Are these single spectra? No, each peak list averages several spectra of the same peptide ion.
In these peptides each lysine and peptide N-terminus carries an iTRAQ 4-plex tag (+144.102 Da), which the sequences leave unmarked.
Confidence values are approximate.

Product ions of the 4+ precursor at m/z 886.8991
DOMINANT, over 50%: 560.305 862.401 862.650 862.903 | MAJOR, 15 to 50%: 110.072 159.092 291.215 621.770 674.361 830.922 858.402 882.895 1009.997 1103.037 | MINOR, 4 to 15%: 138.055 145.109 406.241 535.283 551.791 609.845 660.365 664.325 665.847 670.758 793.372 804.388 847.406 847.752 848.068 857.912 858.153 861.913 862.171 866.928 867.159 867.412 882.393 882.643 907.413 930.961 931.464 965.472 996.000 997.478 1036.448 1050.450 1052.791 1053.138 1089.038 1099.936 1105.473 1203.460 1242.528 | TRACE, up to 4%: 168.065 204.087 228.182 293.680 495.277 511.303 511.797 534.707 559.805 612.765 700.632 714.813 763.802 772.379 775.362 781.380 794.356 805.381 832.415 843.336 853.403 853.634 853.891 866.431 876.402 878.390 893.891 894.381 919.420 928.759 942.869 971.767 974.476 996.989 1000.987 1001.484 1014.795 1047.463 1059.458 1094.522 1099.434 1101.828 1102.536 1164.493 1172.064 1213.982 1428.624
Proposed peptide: RREFITGDVEPTDAESAWHS(ph)ENEEEDK 0.99
Elemental formula: C141[13C]6H223N40[15N]2O58P; Bonds covered: 17 of 26; Source protein: Nucleosome assembly protein 1-like 4 (Nap1l4, Q78ZA7); Protein's organism: Mus musculus
Peak annotations: y1 291.22, y2 406.24, y3 535.28, y4 664.33, y5 793.37, y6 907.41, y7 1036.45, y8 1203.46, y9++ 670.76, y10++ 763.80, y14++ 942.87, y17++ 1099.43, b3++ 293.68, b8++ 560.31, b9++ 609.85, b10++ 674.36, b13++ 830.92, b15++ 930.96, b16++ 974.48, b17++ 1010.00, b18++ 1103.04, b19+++ 781.38, y5-H2O 775.36, y8-H3PO4 1105.47, y9-H3PO4 1242.53, y9-H3PO4++ 621.77, y10-H3PO4 1428.62, y10-H3PO4++ 714.81, y14-H3PO4++ 893.89, y17-H3PO4++ 1050.45, y19-H3PO4++ 1164.49, b8-NH3++ 551.79, b10-NH3++ 665.85, b16-H2O++ 965.47, b17-H2O++ 1000.99, b17-NH3++ 1001.48, b18-NH3++ 1094.52, p-H3PO4++++ 862.40, p-H2O++++ 882.39, p-NH3++++ 882.64, imm H 110.07, imm W 159.09, whole tag 145.11, p-H3PO4++++ isotope 862.65, p-H3PO4++++ 2nd isotope 862.90, p-NH3++++ isotope 882.90, y14-H3PO4++ isotope 894.38, b15++ isotope 931.46, y17++ isotope 1099.94

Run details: Source organism: Mus musculus. Tandem mass spectra were obtained by HCD.